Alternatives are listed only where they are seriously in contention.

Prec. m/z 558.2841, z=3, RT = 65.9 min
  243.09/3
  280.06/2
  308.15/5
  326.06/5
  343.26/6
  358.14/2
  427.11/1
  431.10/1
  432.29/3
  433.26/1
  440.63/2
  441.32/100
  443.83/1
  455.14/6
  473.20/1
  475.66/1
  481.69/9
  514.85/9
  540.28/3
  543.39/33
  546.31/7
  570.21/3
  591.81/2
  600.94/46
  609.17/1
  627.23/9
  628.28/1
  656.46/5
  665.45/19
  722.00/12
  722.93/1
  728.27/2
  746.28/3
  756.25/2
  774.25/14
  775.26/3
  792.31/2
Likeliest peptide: ETLEDGFPVHDGK(+229.16)
ID confidence: 99%
PTMs: a TMT 6/10/11-plex tag on K13
Formula: C71[13C]4H114N17[15N]O25
Error: -0.1 ppm
Bond coverage: 7 of 12
Measured neutral mass: 1671.830 Da
Residues the ladder does not order: E1-T2, P8-V9, H10-K13
Fragment ions: y4++ 343.26, y6++ 441.32, y7++ 514.85, y8++ 543.39, y9++ 600.94, y10++ 665.45, y11++ 722.00, y11+++ 481.69, b7 792.31, y6-H2O++ 432.29, y10-H2O++ 656.46, b4-H2O 455.14, b5-H2O 570.21, b6-H2O 627.23, b7-H2O 774.25, b6-H2O 13C 628.28, b7-H2O 13C 775.26

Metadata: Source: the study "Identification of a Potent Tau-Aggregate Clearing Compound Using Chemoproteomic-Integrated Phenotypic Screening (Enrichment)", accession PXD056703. Organism of origin: Homo sapiens. Chemoproteomic target identification for a tau-aggregate clearing compound: SH-SY5Y cells were treated with photoaffinity/alkyne probe compounds with or without excess competitor compound, and probe-labelled proteins were enriched and quantified by TMT multiplexing. The study aims to find the protein targets (e.g. ER thioredoxin-domain proteins) that mediate tau aggregate clearance. Experimental condition: strain: SH-SY5Y; material: cell lysate; extract: streptavidin enrichment of probe-labelled proteins. Proteins were cut into peptides with trypsin. Spectra were acquired by CID fragmentation; the instrument was Orbitrap Fusion Lumos. The fragment scans are low resolution (about ±0.5 m/z).